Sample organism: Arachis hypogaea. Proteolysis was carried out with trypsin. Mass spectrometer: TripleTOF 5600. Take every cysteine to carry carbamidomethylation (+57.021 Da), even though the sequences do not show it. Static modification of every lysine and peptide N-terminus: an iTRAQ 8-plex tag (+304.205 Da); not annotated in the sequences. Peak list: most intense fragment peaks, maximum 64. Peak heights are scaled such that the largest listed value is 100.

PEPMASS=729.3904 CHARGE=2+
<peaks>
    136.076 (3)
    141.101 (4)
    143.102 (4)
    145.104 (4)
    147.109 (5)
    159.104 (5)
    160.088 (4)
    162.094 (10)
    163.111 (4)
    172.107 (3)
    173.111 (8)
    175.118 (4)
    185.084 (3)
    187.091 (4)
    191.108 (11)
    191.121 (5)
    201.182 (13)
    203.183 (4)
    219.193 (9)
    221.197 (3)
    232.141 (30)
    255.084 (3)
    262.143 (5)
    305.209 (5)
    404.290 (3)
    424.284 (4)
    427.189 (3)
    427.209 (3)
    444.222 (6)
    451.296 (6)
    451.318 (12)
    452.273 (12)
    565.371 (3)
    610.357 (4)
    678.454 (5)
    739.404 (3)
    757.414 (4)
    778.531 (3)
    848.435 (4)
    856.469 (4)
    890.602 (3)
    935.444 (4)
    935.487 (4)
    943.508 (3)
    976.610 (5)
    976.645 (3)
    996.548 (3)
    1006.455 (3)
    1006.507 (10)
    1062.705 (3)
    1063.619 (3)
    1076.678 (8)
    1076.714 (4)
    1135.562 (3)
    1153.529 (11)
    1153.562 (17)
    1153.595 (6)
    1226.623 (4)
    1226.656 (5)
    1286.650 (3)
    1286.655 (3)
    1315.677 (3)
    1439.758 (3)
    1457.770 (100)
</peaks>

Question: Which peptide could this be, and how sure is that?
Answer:
1. FASFVSAPN[+0.9840]GR, probability 0.98

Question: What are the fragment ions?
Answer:
175.118 y1
232.141 y2
305.209 cleaved tag
424.284 a1
427.189 y4-NH3
444.222 y4
452.273 b1
610.357 b3
739.404 b4-H2O
757.414 b4
848.435 y8
935.444 y9
943.508 b6
996.548 b7-H2O
1006.507 y10
1226.623 b9
1457.770 precursor

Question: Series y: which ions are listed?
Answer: y1, y2, y4, y8, y9 and y10.

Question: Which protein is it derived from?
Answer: DUF1682 family protein (Ahy_A04g021394, A0A445DKP8), residues 289 to 299.